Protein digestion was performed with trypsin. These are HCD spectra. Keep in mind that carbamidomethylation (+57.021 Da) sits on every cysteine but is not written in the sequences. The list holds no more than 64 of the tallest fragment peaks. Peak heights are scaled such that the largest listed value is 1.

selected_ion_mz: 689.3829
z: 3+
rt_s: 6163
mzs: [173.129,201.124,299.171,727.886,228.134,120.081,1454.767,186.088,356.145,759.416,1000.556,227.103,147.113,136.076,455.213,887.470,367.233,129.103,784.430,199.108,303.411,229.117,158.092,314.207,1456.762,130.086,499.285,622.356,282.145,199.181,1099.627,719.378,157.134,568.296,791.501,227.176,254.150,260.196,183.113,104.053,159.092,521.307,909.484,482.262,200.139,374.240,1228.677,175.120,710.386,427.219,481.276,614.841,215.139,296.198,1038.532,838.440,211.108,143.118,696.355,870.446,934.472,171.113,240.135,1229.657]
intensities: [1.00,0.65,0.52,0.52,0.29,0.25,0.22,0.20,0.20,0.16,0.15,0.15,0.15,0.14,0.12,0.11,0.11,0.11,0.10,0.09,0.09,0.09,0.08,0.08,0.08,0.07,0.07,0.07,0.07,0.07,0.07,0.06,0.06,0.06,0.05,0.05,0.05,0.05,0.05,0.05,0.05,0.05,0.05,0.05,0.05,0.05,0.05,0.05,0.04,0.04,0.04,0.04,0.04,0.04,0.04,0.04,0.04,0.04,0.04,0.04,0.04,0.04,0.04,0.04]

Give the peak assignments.
147.113 y1 +K; 260.196 y2 +L; 374.240 y3 +N; 521.307 y4 +F; 622.356 y5 +T; 759.416 y6 +H; 887.470 y7 +Q; 1000.556 y8 +I; 1099.627 y9 +V; 1228.677 y10 +E; 614.841 y10++; 1454.767 y12 +PE; 727.886 y12++; 784.430 y13++ +L; 201.124 b2 +SL; 314.207 b3 +L; 499.285 b5 +NA; 129.103 y1-H2O; 130.086 y1-NH3; 870.446 y7-NH3; 719.378 y12-NH3++; 183.113 b2-H2O; 296.198 b3-H2O; 481.276 b5-H2O; 482.262 b5-NH3; 838.440 b15-NH3++; 173.129 a2; 158.092 internal NA-CO; 186.088 internal NA; 199.108 internal PE-CO; 199.181 internal LL-CO; 200.139 internal LN-CO; 211.108 internal EV-H2O; 227.103 internal PE; 227.176 internal LL; 228.134 internal LN; 229.117 internal EV; 299.171 internal LNA; 356.145 internal PEE; 455.213 internal PEEV; 568.296 internal PEEVI; 696.355 internal PEEVIQ; 120.081 immonium F

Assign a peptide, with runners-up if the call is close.
SLLNALPEEVIQHTFNLK
Match confidence: 99%
Other candidates: none found

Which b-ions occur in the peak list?
b2, b3 and b5.

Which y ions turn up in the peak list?
y1, y2, y3, y4, y5, y6, y7, y8, y9, y10, y12 and y13.

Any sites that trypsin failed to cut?
None.